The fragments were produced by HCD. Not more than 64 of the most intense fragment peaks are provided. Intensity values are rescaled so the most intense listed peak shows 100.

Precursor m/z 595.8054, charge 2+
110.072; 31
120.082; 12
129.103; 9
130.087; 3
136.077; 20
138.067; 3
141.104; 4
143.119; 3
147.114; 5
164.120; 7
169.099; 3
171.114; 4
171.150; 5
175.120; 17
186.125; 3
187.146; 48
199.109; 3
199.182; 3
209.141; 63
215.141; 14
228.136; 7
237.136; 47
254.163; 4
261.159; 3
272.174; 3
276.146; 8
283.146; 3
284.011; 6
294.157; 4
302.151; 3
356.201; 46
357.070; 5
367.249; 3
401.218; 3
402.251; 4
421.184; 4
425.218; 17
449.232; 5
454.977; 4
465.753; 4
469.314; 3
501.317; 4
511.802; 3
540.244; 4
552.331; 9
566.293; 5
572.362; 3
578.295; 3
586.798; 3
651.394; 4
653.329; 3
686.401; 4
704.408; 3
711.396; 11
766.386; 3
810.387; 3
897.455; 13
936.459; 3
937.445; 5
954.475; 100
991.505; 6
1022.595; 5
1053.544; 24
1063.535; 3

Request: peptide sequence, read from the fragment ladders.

A precursor at m/z 595.8054 with charge 2+ means a neutral mass of 1189.596 Da.

Series: y; read from: C-terminus; start: water plus a proton (19.018):
y1 175.120: +156.102 = R
y3 425.218: +250.098 = a gap that could be S + Y
y4 540.244: +115.026 = D
y5 653.329: +113.085 = L/I
y7 897.455: +244.126 = a gap that could be F + P, or L/I + M
y8 954.475: +57.020 = G
y9 1053.544: +99.069 = V
MH+ - last y ion: 137.06 = H

With a proton (1.007) as the starting point, the b ladder from the N-terminus reads:
b2 237.136: +236.129 = a gap that could be H + V
b3 294.157: +57.021 = G
b ion 766.386: +472.229 = a gap (residues unknown)
Last b ion to whole peptide (MH+, less water): 406.21 = a gap (residues unknown)

Reading, N- to C-terminus: HVG<gap 244.126>LD<gap 250.098>R (unresolved stretches are given as masses). L is written for L/I.

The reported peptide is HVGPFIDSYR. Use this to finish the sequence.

Gap 244.126 -> PF (244.121)
Gap 250.098 -> SY (250.095)
The whole peptide comes to 1189.588 Da, against 1189.596 measured.

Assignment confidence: secure
Interpreted peaks:
ion	m/z
imm. H	110.072
imm. F	120.082
imm. Y	136.077
y1+	175.120
a2+	209.141
b2+	237.136
b3-H2O+	276.146
b3+	294.157
internal GPF	302.151
y3+	425.218
y7++	449.232
y4+	540.244
precursor-H2O++	586.798
y5+	653.329
b7+	766.386
y7+	897.455
y8-H2O+	936.459
y8-NH3+	937.445
y8+	954.475
y9+	1053.544